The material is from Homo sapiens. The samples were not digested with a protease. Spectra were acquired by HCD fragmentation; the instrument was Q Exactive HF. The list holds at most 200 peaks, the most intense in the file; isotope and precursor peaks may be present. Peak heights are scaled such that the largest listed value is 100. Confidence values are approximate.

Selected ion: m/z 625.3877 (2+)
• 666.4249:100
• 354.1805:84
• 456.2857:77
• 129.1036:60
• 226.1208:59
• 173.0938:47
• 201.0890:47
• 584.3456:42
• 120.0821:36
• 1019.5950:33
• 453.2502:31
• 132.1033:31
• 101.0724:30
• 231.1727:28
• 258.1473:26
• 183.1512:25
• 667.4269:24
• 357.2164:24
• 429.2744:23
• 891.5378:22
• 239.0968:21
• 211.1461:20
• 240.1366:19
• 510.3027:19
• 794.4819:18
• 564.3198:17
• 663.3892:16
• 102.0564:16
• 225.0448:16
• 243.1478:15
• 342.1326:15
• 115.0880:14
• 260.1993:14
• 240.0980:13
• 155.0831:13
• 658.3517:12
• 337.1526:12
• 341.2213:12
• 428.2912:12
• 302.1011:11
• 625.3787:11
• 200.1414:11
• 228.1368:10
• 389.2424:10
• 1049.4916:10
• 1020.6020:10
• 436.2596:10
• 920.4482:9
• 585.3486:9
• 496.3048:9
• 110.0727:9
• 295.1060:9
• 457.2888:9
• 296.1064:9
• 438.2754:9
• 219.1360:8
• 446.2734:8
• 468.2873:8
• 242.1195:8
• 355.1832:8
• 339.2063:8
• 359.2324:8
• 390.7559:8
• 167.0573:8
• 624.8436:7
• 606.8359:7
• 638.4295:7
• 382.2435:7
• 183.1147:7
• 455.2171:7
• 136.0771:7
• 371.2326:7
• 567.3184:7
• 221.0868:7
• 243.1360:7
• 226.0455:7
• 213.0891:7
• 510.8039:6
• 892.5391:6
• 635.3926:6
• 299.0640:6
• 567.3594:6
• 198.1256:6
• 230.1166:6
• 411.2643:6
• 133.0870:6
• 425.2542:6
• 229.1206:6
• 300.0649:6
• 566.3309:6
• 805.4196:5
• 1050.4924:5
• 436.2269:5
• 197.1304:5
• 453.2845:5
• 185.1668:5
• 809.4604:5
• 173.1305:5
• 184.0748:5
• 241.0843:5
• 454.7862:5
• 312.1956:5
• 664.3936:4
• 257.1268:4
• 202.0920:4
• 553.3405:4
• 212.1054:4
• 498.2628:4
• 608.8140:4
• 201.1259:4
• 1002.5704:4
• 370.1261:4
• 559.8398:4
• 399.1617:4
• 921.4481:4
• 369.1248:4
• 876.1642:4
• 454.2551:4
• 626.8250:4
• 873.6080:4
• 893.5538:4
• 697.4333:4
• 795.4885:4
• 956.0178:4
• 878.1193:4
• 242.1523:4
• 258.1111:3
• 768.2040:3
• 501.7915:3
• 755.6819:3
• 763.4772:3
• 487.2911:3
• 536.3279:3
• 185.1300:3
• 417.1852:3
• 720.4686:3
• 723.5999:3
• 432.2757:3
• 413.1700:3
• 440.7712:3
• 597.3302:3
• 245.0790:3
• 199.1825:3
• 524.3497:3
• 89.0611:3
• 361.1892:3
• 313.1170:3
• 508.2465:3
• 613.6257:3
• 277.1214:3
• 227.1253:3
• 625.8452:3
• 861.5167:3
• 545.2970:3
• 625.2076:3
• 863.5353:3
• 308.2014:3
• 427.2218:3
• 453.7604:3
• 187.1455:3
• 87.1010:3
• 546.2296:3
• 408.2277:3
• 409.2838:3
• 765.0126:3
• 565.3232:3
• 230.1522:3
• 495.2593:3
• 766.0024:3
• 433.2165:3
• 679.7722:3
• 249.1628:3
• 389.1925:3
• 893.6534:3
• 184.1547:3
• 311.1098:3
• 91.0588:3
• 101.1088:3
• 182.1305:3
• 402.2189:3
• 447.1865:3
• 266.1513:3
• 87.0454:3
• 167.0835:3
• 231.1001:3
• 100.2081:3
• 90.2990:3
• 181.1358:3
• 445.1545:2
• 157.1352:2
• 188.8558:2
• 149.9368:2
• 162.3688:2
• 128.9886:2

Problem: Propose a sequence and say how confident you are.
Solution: {"KEVVPLPQQVL": "99%"}

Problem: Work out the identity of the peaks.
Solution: 132.1033 is y1 | 231.1727 is y2 | 359.2324 is y3 | 487.2911 is y4 | 584.3456 is y5 | 697.4333 is y6 | 794.4819 is y7 | 893.5538 is y8 | 258.1473 is b2 | 357.2164 is b3 | 456.2857 is b4 | 553.3405 is b5 | 666.4249 is b6 | 763.4772 is b7 | 382.2435 is b7^2+ | 891.5378 is b8 | 446.2734 is b8^2+ | 1019.5950 is b9 | 510.3027 is b9^2+ | 559.8398 is b10^2+ | 341.2213 is y3-H2O | 567.3184 is y5-NH3 | 240.1366 is b2-H2O | 339.2063 is b3-H2O | 438.2754 is b4-H2O | 1002.5704 is b9-NH3 | 501.7915 is b9-NH3^2+ | 101.1088 is a1 | 230.1522 is a2 | 428.2912 is a4 | 638.4295 is a6 | 863.5353 is a8 | 625.3787 is precursor^2+ | 308.2014 is int. PLP | 354.1805 is int. PQQ | 409.2838 is int. VVPL | 436.2596 is int. PLPQ | 453.2502 is int. PQQV | 564.3198 is int. PLPQQ | 663.3892 is int. PLPQQV | 101.0724 is imm. Q | 102.0564 is imm. E | 355.1832 is int. PQQ iso1 | 454.2551 is int. PQQV iso1 | 457.2888 is b4 iso1 | 510.8039 is b9^2+ iso1 | 565.3232 is int. PLPQQ iso1 | 585.3486 is y5 iso1 | 664.3936 is int. PLPQQV iso1 | 667.4269 is b6 iso1 | 795.4885 is y7 iso1 | 892.5391 is b8 iso1 | 1020.6020 is b9 iso1

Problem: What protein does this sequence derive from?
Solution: Probable E3 ubiquitin-protein ligase HERC1 (HERC1, Q15751), residues 45 to 55.

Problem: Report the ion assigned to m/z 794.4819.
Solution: m/z 794.4819 is y7: the last 7 residues (PLPQQVL), charge 1+.